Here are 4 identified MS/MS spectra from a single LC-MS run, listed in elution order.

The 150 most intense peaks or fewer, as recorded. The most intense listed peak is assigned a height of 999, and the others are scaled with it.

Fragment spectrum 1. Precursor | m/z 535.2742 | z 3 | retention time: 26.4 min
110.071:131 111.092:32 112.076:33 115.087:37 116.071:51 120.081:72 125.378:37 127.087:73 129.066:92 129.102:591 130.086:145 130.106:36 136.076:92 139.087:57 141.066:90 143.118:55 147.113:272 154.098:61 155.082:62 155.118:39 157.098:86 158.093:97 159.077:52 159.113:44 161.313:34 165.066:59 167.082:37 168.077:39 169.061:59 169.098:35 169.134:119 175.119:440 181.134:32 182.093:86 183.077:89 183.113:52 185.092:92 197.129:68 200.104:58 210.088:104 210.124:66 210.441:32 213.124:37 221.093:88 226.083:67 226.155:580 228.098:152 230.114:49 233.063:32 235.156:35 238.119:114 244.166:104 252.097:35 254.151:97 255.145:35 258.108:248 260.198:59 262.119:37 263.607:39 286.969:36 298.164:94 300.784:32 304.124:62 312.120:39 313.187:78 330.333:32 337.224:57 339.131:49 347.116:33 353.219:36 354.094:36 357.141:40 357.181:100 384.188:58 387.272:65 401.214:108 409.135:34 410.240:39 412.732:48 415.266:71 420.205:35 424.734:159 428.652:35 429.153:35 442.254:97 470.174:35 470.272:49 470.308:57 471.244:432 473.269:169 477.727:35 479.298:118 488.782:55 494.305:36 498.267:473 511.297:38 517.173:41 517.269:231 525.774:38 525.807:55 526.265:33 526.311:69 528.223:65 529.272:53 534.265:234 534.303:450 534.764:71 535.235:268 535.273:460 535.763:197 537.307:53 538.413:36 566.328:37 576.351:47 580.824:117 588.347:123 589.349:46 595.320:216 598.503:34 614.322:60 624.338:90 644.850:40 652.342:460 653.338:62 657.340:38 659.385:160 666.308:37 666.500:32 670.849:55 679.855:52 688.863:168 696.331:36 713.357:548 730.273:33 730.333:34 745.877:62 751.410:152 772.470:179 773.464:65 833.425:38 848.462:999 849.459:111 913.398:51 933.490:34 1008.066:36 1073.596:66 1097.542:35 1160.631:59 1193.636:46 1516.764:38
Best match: (+42.01)-ANESSPKPVGPPPER - 99%
Bonds covered: 13 of 14 | Observed mass: 1602.801 Da
Interpreted peaks: y1 +R = 175.119, y3 +PE = 401.214, y4 +P = 498.267, y5 +P = 595.320, y5^2 = 298.164, y6 +G = 652.342, y7 +V = 751.410, y8 +P = 848.462, y8^2 = 424.734, y9^2 +K = 488.782, y10^2 +P = 537.307, y11 +S = 1160.631, y11^2 = 580.824, y12^2 +S = 624.338, y13^2 +E = 688.863, y14^2 +N = 745.877, b2 +(+42.01)-AN = 228.098, b3 +E = 357.141, y1-NH3 = 158.093, y3-NH3 = 384.188, y13-H2O^2 = 679.855, b2-H2O = 210.088, b3-H2O = 339.131, a2 = 200.104, precursor-H2O^3 = 529.272, precursor^3 = 535.273, internal PVG = 254.151, internal SPK = 313.187, internal SPKP = 410.240, internal PKPVG = 479.298, internal PKPVGP = 576.351, y8 iso1 = 849.459

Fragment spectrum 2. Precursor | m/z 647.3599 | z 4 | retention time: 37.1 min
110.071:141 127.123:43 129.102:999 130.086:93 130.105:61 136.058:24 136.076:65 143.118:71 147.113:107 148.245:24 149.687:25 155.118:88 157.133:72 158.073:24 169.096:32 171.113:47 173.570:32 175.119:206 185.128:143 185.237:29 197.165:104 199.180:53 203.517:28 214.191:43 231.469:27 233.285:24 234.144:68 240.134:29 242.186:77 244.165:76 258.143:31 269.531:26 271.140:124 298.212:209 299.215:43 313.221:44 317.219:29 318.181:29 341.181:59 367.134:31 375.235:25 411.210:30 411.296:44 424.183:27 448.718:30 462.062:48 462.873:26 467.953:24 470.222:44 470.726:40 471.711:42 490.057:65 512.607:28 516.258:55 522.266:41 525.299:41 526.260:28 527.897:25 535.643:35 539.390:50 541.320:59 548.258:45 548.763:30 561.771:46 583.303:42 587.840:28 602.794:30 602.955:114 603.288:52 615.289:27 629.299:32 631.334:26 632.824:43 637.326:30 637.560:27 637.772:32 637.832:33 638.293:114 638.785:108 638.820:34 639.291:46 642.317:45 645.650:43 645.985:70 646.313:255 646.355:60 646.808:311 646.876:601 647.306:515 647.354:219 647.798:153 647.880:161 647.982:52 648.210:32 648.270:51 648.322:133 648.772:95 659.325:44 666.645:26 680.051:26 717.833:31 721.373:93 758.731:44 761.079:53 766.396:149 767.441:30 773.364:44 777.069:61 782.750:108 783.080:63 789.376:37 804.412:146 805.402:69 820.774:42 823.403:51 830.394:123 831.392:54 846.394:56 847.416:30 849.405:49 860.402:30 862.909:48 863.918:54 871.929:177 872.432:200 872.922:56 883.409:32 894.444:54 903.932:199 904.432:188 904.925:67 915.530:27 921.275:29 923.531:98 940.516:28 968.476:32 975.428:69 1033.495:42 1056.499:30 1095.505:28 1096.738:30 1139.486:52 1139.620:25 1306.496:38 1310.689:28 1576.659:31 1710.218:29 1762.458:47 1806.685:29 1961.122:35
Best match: KIALLLKPDKEIEHQGNHM(+15.99)TVR - 99%
Bonds covered: 12 of 21 | Observed mass: 2585.410 Da
Interpreted peaks: y1 +R = 175.119, y3 +TV = 375.235, y4 +M(+15.99) = 522.266, y5 +H = 659.325, y6 +N = 773.364, y7 +G = 830.394, y9 +HQ = 1095.505, y9^2 = 548.258, y15^2 = 903.932, y15^3 = 602.955, y16^3 +K = 645.650, y19^3 +LLL = 758.731, b2 +KI = 242.186, b3 +A = 313.221, b5 +LL = 539.390, y7-CH4SO = 766.396, y9-CH4SO^2 = 516.258, y13-NH3^2 = 789.376, y14-H2O^2 = 846.394, y15-CH4SO^2 = 871.929, a2 = 214.191, precursor^4 = 647.354, imm. H = 110.071, y9^2 iso1 = 548.763, y15^3 iso1 = 603.288, y16^3 iso1 = 645.985, y7 iso1 = 831.392, y15-CH4SO^2 iso1 = 872.432, y15^2 iso1 = 904.432

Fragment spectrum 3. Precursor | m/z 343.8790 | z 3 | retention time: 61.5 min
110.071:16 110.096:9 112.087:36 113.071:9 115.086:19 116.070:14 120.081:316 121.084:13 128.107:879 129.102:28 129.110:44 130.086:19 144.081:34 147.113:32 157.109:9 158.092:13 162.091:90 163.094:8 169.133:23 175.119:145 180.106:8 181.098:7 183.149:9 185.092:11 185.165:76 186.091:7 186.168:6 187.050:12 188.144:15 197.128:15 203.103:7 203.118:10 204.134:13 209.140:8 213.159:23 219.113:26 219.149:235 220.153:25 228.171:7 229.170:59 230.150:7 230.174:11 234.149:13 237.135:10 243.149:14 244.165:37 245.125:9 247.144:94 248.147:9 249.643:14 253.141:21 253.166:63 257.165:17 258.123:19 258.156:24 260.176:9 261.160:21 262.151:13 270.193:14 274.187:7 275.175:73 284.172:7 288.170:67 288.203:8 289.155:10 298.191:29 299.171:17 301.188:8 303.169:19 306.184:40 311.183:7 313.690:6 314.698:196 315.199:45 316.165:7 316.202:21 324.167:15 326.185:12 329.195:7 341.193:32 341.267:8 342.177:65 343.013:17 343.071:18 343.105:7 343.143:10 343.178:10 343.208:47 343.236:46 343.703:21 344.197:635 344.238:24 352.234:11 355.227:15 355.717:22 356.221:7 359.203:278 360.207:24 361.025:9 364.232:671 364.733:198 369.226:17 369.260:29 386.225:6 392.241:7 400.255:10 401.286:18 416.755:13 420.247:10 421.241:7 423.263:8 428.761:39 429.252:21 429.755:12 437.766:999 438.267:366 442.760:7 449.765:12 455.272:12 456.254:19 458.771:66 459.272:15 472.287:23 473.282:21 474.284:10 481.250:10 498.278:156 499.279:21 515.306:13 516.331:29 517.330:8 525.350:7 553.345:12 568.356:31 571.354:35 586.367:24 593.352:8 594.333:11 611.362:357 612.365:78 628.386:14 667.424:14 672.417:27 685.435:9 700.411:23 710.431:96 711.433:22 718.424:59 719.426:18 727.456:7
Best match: (+42.01)-LFVIRPSR - 99%
Bonds covered: 7 of 7 | Observed mass: 1028.615 Da
Interpreted peaks: y1 +R = 175.119, y2 +S = 262.151, y3 +P = 359.203, y3^2 = 180.106, y4 +R = 515.306, y4^2 = 258.156, y5 +I = 628.386, y5^2 = 314.698, y6 +V = 727.456, y6^2 = 364.232, y7^2 +F = 437.766, b2 +(+42.01)-LF = 303.169, y1-H2O = 157.109, y1-NH3 = 158.092, y2-NH3 = 245.125, y3-H2O = 341.193, y3-NH3 = 342.177, y4-NH3 = 498.278, y4-NH3^2 = 249.643, y5-NH3 = 611.362, y5-NH3^2 = 306.184, y6-NH3 = 710.431, y6-H2O^2 = 355.227, y6-NH3^2 = 355.717, y7-H2O^2 = 428.761, y7-NH3^2 = 429.252, a1 = 128.107, a2 = 275.175, internal PS = 185.092, internal VI-CO = 185.165, internal VI = 213.159, internal FV-CO = 219.149, internal FV = 247.144, internal IR = 270.193, internal VIR = 369.260, internal FVIR = 516.331, imm. R-NH3 = 112.087, imm. F = 120.081, imm. F iso1 = 121.084, a1 iso1 = 129.110, internal VI-CO iso1 = 186.168, internal FV-CO iso1 = 220.153, internal FV iso1 = 248.147, y5^2 iso1 = 315.199, y6-NH3^2 iso1 = 356.221, y3 iso1 = 360.207, y6^2 iso1 = 364.733, y7-NH3^2 iso1 = 429.755, y7^2 iso1 = 438.267, y4-NH3 iso1 = 499.279, internal FVIR iso1 = 517.330, y5-NH3 iso1 = 612.365, y6-NH3 iso1 = 711.433

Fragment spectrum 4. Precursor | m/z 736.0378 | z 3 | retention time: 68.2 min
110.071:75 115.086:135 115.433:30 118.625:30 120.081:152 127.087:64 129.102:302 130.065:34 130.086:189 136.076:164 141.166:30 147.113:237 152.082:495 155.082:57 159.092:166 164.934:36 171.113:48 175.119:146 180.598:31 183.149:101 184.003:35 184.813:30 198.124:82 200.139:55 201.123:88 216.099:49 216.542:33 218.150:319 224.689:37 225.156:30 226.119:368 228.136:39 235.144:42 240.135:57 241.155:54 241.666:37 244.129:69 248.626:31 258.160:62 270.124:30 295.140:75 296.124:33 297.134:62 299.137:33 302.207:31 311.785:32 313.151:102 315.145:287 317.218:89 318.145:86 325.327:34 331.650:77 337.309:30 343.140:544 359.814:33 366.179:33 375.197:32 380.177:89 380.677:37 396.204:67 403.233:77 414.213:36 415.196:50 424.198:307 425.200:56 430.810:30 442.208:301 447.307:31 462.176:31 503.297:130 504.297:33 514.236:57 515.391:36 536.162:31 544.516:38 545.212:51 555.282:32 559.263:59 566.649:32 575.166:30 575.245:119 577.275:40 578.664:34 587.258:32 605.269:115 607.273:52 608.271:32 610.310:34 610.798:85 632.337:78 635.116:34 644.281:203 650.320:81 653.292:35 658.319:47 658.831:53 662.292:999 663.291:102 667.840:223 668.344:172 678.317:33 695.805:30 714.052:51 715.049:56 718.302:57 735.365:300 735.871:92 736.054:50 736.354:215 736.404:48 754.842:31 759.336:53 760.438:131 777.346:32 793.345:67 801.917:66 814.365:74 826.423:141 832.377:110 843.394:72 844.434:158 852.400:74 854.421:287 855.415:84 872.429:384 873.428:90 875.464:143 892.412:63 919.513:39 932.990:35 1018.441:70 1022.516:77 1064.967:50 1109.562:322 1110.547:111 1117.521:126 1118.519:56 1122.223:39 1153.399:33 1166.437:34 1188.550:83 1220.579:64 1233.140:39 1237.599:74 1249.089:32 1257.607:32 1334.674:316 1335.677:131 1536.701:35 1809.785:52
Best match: (+42.01)-HYVYGPLPQSFDKEWVAK - 99%
Bonds covered: 14 of 17 | Observed mass: 2205.092 Da
Interpreted peaks: y1 +K = 147.113, y2 +A = 218.150, y3 +V = 317.218, y4 +W = 503.297, y5 +E = 632.337, y6 +K = 760.438, y7 +D = 875.464, y9 +SF = 1109.562, y9^2 = 555.282, y11 +PQ = 1334.674, y11^2 = 667.840, b2 +(+42.01)-HY = 343.140, b3 +V = 442.208, b4 +Y = 605.269, b5 +G = 662.292, b5^2 = 331.650, b6^2 +P = 380.177, b7 +L = 872.429, b14^2 = 852.400, y1-H2O = 129.102, y1-NH3 = 130.086, y2-H2O = 200.139, y2-NH3 = 201.123, y10-H2O^2 = 610.310, y10-NH3^2 = 610.798, y11-H2O^2 = 658.831, b3-H2O = 424.198, b4-H2O = 587.258, b5-H2O = 644.281, b7-H2O = 854.421, b14-H2O^2 = 843.394, a1 = 152.082, a2 = 315.145, a3 = 414.213, a4 = 577.275, a7 = 844.434, internal GP-CO = 127.087, internal GP = 155.082, internal VA = 171.113, internal PQ-CO = 198.124, internal QS = 216.099, internal PQ = 226.119, internal DK = 244.129, internal PQS-H2O = 295.140, internal PQS = 313.151, internal YGP = 318.145, internal EWV = 415.196, internal PQSFD = 575.245, imm. H = 110.071, imm. F = 120.081, imm. Y = 136.076, imm. W = 159.092, b6^2 iso1 = 380.677, b3-H2O iso1 = 425.200, y4 iso1 = 504.297, b5 iso1 = 663.291, y11^2 iso1 = 668.344, b7 iso1 = 873.428, y11 iso1 = 1335.677

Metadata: organism=Homo sapiens. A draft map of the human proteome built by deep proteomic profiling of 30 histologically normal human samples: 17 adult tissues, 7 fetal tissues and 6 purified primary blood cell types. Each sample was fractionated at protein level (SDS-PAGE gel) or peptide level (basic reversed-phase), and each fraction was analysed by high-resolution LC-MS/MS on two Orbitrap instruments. Experimental condition: clinical group: histologically normal; time: adult; material: kidney; extract: SDS-PAGE gel protein fractionation; method: gel fractionation, LTQ Orbitrap Elite; fraction: 29. Enzymatic digestion was performed using trypsin. Fragmentation | HCD.